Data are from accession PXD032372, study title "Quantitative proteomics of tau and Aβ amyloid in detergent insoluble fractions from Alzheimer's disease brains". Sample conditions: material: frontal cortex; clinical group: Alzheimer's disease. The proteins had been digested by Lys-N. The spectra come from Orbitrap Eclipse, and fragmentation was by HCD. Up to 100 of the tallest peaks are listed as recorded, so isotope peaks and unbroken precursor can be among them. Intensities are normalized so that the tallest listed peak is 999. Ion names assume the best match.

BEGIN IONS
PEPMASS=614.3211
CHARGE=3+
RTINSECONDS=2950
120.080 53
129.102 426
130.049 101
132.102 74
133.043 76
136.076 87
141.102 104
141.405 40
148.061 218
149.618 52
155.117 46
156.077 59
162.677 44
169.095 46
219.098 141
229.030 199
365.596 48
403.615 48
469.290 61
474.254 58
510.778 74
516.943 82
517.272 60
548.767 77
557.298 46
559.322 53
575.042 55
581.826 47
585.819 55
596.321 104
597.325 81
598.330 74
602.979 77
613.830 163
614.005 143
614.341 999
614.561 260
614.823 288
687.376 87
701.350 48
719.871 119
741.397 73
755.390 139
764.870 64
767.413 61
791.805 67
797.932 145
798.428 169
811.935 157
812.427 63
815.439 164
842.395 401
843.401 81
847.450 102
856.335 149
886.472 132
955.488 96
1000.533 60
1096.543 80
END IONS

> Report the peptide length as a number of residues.
16 amino acid residues.

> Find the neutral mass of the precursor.
Subtract 1.00728 from the m/z and multiply the result by 3: 1839.941 Da.

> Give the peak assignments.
{"130.05": "y1-H2O+", "148.06": "y1+", "219.10": "y2+", "469.29": "b4+", "559.32": "y5+", "687.38": "y6+", "719.87": "b12++", "755.39": "b13++", "811.94": "b14++", "815.44": "y7+", "842.40": "b7+", "843.40": "b7+ isotope", "847.45": "b15++", "886.47": "y8+", "955.49": "b8+"}

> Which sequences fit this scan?
RQLAEEDLAQQRALAE (high, 99%)

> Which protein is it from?
Plectin (PLEC, Q15149), residues 2431 to 2446.

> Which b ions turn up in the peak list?
b4, b7, b8, b12, b13, b14 and b15.

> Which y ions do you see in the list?
y1, y2, y5, y6, y7 and y8.